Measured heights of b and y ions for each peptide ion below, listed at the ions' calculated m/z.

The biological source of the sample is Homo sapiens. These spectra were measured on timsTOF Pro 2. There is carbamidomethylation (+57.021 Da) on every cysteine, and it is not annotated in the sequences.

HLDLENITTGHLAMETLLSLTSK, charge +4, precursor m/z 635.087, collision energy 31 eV
234.14 <0.60> "y2", 304.66 <1.00> "b5²⁺", 335.19 <0.43> "y3", 366.18 <0.33> "b3", 381.24 <0.71> "y7²⁺", 418.22 <0.45> "b7²⁺"
448.28 <0.63> "y4", 468.74 <0.69> "b8²⁺", 479.26 <0.58> "b4", 535.31 <0.49> "y5", 608.30 <0.51> "b5", 648.39 <0.55> "y6"
672.85 <0.54> "b12²⁺", 708.37 <0.95> "b13²⁺", 722.35 <0.45> "b6", 761.48 <0.64> "y7", 835.43 <0.11> "b7", 838.41 <0.55> "b15²⁺"
851.96 <0.41> "y16²⁺", 862.52 <0.43> "y8", 888.93 <0.85> "b16²⁺", 908.50 <0.71> "y17²⁺", 936.48 <0.42> "b8", 965.52 <0.47> "y18²⁺"
991.57 <0.46> "y9", 1094.55 <0.21> "b10", 1122.61 <0.07> "y10", 1193.64 <0.70> "y11", 1344.69 <0.26> "b12"

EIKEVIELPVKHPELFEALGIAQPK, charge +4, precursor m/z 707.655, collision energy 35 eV
243.13 <0.11> "b2", 244.17 <0.29> "y2", 278.68 <0.10> "y5²⁺", 363.73 <0.15> "y7²⁺", 372.22 <0.12> "y3", 421.24 <0.13> "b7²⁺"
443.26 <0.26> "y4", 500.27 <0.12> "b4", 526.31 <0.01> "b9²⁺", 537.30 <0.14> "y10²⁺", 556.35 <0.21> "y5", 599.34 <0.19> "b5"
613.37 <1.00> "y6", 706.89 <0.14> "y13²⁺", 708.42 <0.11> "b12²⁺", 712.42 <0.30> "b6", 726.45 <0.35> "y7", 756.94 <0.18> "b13²⁺"
775.42 <0.12> "y14²⁺", 797.49 <0.32> "y8", 821.46 <0.18> "b14²⁺", 839.47 <0.11> "y15²⁺", 841.47 <0.18> "b7", 878.01 <0.17> "b15²⁺"
926.53 <0.09> "y9", 937.53 <0.22> "y17²⁺", 951.54 <0.14> "b16²⁺", 954.55 <0.19> "b8", 1016.06 <0.11> "b17²⁺", 1051.58 <0.12> "b18²⁺"
1051.60 <0.22> "b9", 1073.60 <0.27> "y10", 1108.12 <0.11> "b19²⁺", 1136.63 <0.12> "b20²⁺", 1150.67 <0.08> "b10", 1164.67 <0.07> "y21²⁺"
1186.68 <0.14> "y11", 1193.18 <0.09> "b21²⁺", 1229.19 <0.11> "y22²⁺", 1278.77 <0.09> "b11", 1315.73 <0.10> "y12", 1412.78 <0.11> "y13"
1415.83 <0.05> "b12", 1549.84 <0.06> "y14"

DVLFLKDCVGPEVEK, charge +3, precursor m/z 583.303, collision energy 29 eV
215.10 <0.07> "b2", 276.16 <0.05> "y2", 301.16 <0.12> "y5²⁺", 328.19 <0.11> "b3", 329.67 <0.07> "y6²⁺", 375.22 <0.10> "y3"
459.22 <0.05> "y8²⁺", 475.26 <0.07> "b4", 496.25 <0.06> "b8²⁺", 504.27 <0.07> "y4", 516.74 <0.07> "y9²⁺", 545.78 <0.04> "b9²⁺"
574.29 <0.02> "b10²⁺", 580.78 <0.51> "y10²⁺", 588.34 <0.08> "b5", 601.32 <0.17> "y5", 637.33 <0.44> "y11²⁺", 658.34 <0.46> "y6"
710.86 <0.68> "y12²⁺", 716.43 <0.04> "b6", 757.41 <0.11> "y7", 767.40 <1.00> "y13²⁺", 816.94 <0.04> "y14²⁺", 831.46 <0.07> "b7"
917.44 <0.14> "y8", 991.49 <0.10> "b8", 1032.47 <0.18> "y9", 1090.56 <0.01> "b9", 1147.58 <0.03> "b10", 1160.56 <0.11> "y10"
1273.65 <0.04> "y11", 1420.71 <0.01> "y12"

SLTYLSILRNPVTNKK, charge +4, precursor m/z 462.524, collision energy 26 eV
490.30 <0.60> "y4", 535.33 <0.98> "y9²⁺", 591.87 <0.64> "y10²⁺", 635.39 <1.00> "y11²⁺", 686.42 <0.52> "y6", 691.93 <0.79> "y12²⁺"
773.46 <0.71> "y13²⁺"

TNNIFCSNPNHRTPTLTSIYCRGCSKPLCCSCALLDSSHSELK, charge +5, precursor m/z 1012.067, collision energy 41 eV
330.14 <0.70> "b3", 443.22 <1.00> "b4", 613.33 <0.57> "y5", 902.42 <0.96> "y8", 1015.51 <0.24> "y9", 1176.53 <0.54> "y20²⁺"

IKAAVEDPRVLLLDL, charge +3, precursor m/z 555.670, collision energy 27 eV
247.13 <0.48> "y2", 540.31 <0.84> "b10²⁺", 596.86 <0.51> "b11²⁺", 653.40 <0.82> "b12²⁺", 709.94 <0.45> "b13²⁺", 727.40 <1.00> "b7"
767.45 <0.49> "b14²⁺"

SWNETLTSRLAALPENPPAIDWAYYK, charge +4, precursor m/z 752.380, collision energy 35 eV
274.12 <0.32> "b2", 310.18 <0.27> "y2", 388.16 <0.27> "b3", 473.24 <0.50> "y3", 517.20 <0.49> "b4", 538.26 <0.30> "b9²⁺"
544.28 <0.41> "y4", 563.78 <0.31> "y9²⁺", 594.80 <0.32> "b10²⁺", 612.31 <1.00> "y10²⁺", 618.25 <0.33> "b5", 630.32 <0.33> "b11²⁺"
665.84 <0.36> "b12²⁺", 669.33 <0.08> "y11²⁺", 722.38 <0.45> "b13²⁺", 730.36 <0.27> "y5", 731.34 <0.19> "b6", 782.38 <0.38> "y13²⁺"
832.38 <0.31> "b7", 835.43 <0.26> "b15²⁺", 845.38 <0.17> "y6", 958.47 <0.26> "y7", 989.51 <0.20> "b18²⁺", 1029.50 <0.47> "y8"
1075.52 <0.03> "b9", 1081.57 <0.33> "b20²⁺", 1126.56 <0.40> "y9", 1138.59 <0.27> "y20²⁺", 1139.08 <0.03> "b21²⁺", 1223.61 <0.28> "y10"
1245.66 <0.22> "y22²⁺", 1259.64 <0.15> "b11", 1330.68 <0.21> "b12", 1443.76 <0.26> "b13", 1466.70 <0.22> "y12", 1563.75 <0.13> "y13"